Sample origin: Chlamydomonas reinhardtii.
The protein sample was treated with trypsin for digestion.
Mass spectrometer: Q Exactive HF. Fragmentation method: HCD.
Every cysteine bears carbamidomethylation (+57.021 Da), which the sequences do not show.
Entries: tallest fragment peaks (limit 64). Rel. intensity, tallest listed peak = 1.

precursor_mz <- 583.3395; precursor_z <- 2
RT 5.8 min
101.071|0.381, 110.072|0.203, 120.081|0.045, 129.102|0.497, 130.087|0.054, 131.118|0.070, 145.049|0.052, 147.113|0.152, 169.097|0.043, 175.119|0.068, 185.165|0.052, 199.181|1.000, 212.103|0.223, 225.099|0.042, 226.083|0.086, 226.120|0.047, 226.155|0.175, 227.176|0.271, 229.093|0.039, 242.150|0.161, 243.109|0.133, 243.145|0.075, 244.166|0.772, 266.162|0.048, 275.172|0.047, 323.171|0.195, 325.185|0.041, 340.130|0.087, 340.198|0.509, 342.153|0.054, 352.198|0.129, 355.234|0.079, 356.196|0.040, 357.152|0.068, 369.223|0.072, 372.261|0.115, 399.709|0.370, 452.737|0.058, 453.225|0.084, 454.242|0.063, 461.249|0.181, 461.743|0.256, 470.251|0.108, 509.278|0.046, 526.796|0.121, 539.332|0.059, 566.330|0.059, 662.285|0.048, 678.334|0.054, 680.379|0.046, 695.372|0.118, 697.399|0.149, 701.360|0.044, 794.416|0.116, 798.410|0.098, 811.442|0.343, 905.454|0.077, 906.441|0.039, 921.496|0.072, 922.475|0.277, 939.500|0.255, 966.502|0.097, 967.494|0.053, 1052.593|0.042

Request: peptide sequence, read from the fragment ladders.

Precursor record: m/z 583.3395 | charge 2+ | neutral mass 1164.664 Da.

The y series goes from the C-terminus, and its starting value is water plus a proton (19.018):
y1 147.113: +128.095 = K
y2 244.166: +97.053 = P
y3 372.261: +128.095 = K
y ion 697.399: +325.138 = an open gap
y ion 811.442: +114.043 = N
y ion 939.500: +128.058 = Q
y ion 1052.593: +113.093 = L/I
From the final y ion to the whole peptide (MH+): 113.08 = L/I

Start at 1.007 (a proton) and follow the b series from the N-terminus:
b2 227.176: +226.169 = maybe L/I + L/I
b3 355.234: +128.058 = Q
b ion 680.379: +325.145 = an open gap
b ion 794.416: +114.037 = N
From the last b ion up to MH+ less water: 353.25 = an open gap

Between the cleavages of b 680.379 and y 697.399, by the precursor mass: 211.10 = tentatively N + P, order unknown

What the steps support is LLQN[211.10]NKPK; they leave the rest open. Leu and Ile weigh the same, so both are written L.

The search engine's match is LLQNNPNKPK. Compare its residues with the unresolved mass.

The gap of 211.10 is NP, calculated 211.096.
Peptide mass: 1164.662 Da (calculated).

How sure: 99%
Matched peaks:
101.07 Q immonium
129.10 y1-H2O
130.09 y1-NH3
147.11 y1
199.18 a2
212.10 internal NP
226.16 y2-H2O
227.18 b2
229.09 internal NN
242.15 internal LQ
243.11 internal QN
243.15 internal NK
244.17 y2
340.20 internal PNK
355.23 b3
357.15 internal QNN
372.26 y3
454.24 internal NPNK
461.74 y8-NH3(2+)
470.25 y8(2+)
526.80 y9(2+)
566.33 y5-NH3
680.38 b6
697.40 y6
794.42 b7
811.44 y7
922.48 y8-NH3
939.50 y8
1052.59 y9